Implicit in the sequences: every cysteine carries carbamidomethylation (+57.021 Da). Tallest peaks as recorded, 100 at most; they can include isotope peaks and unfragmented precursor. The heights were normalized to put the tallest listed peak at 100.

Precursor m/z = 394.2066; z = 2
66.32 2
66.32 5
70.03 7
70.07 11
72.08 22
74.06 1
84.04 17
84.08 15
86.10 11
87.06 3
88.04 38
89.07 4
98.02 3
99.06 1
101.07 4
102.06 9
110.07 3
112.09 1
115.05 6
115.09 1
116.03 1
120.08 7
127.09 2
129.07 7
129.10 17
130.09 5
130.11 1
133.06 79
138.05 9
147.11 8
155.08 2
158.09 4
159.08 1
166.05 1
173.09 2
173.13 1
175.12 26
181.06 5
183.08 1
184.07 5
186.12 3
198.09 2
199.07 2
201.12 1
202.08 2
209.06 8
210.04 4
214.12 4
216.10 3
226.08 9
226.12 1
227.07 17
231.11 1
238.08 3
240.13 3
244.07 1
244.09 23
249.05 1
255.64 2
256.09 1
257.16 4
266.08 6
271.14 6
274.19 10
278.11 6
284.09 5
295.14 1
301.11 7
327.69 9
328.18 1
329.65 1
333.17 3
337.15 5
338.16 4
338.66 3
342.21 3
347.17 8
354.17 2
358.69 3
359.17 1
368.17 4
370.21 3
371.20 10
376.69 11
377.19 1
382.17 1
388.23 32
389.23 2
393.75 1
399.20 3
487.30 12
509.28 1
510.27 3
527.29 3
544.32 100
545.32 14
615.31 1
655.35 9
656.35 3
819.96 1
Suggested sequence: DQGVNVR (prob. 0.99)
Modified residues: none
Calculated monoisotopic mass: 786.3984 Da
Precursor error: +0.3 ppm
Explained intensity: 54%
Backbone bonds with an ion: 5 of 6
Residues the ladder does not order: D1-Q2
Fragment assignments:
y1: 175.12
y2: 274.19
y3: 388.23
y4: 487.30
y5: 544.32
b2: 244.09
b3: 301.11
y1-NH3: 158.09
y2-NH3: 257.16
y3-NH3: 371.20
y5-NH3: 527.29
y6-NH3: 655.35
b2-H2O: 226.08
b2-NH3: 227.07
b3-NH3: 284.09
b4-H2O: 382.17
a1: 88.04
a2: 216.10
internal VN-CO: 186.12
internal VN: 214.12
internal GVN: 271.14
internal GVNV: 370.21
internal QGVN: 399.20
Imm-V: 72.08
Imm-Q-NH3: 84.04
Imm-N: 87.06
Imm-Q: 101.07
Imm-R-NH3: 112.09
y3 M+1: 389.23
y5 M+1: 545.32
y6-NH3 M+1: 656.35

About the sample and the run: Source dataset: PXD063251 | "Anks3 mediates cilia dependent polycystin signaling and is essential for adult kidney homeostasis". The sample was prepared from Mus musculus. Sample conditions: strain: Pkd1 flox/flox; Pax8rtTA; TetOCre; material: primary kidney cell culture; extract: anti-Anks3 immunoprecipitate, 75 kDa gel band. Digested with trypsin. The mass spectrometer used for acquisition was Q Exactive Plus.